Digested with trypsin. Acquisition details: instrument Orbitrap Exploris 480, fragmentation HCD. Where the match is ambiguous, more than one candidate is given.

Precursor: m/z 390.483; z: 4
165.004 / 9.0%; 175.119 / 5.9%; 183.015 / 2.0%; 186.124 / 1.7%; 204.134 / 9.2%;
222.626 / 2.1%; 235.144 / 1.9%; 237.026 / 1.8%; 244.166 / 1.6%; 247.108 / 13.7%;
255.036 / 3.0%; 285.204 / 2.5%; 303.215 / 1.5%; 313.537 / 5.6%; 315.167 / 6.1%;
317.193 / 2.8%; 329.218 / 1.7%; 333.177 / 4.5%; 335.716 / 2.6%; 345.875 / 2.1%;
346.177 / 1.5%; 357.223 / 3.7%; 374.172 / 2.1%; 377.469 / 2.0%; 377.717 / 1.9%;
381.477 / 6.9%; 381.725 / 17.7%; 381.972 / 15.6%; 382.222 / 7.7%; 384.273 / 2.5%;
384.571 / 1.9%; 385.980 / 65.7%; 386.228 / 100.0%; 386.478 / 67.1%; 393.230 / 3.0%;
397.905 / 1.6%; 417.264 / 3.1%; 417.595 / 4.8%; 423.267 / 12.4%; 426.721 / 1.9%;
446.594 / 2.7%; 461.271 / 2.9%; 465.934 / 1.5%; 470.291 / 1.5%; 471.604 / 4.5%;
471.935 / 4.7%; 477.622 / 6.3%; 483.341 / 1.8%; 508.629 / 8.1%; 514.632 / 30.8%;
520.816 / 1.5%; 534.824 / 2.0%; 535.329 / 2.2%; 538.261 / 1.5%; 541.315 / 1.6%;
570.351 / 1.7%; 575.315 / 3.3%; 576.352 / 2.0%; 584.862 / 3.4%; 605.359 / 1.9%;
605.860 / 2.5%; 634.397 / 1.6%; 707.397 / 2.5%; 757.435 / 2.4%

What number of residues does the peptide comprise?
Number of residues: 13.

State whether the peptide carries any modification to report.
No reportable modification.

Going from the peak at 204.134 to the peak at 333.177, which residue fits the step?
The step is 129.043; glutamate (E) has residue mass 129.043 and matches it.

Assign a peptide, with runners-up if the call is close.
QYVVRKPLNKEGK
Match confidence: high, 99%

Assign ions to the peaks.
186.124 -> y(2)-H2O+; 204.134 -> y(2)+; 222.626 -> y(4)-NH3++; 285.204 -> int. RK; 315.167 -> y(3)-H2O+; 333.177 -> y(3)+; 357.223 -> y(9)+++; 374.172 -> b(3)-NH3+; 384.273 -> int. VRK; 385.980 -> p-H2O++++; 386.228 -> p-NH3++++; 386.478 -> p-NH3++++ isotope; 393.230 -> y(7)++; 423.267 -> y(11)+++; 461.271 -> y(4)+; 471.604 -> b(12)+++; 471.935 -> b(12)+++ isotope; 477.622 -> y(12)+++; 483.341 -> int. VVRK; 535.329 -> y(9)++; 541.315 -> b(9)-NH3++; 575.315 -> y(5)+; 576.352 -> y(10)-NH3++; 584.862 -> y(10)++; 605.359 -> b(10)-NH3++; 605.860 -> b(10)-NH3++ isotope; 634.397 -> y(11)++; 757.435 -> b(6)-NH3+

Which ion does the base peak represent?
For m/z 386.228, the assignment is p-NH3++++: the whole peptide after loss of ammonia.

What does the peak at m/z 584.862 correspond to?
The peak at m/z 584.862 is the ion y(10)++, which here means the last 10 residues (VRKPLNKEGK), charge 2+.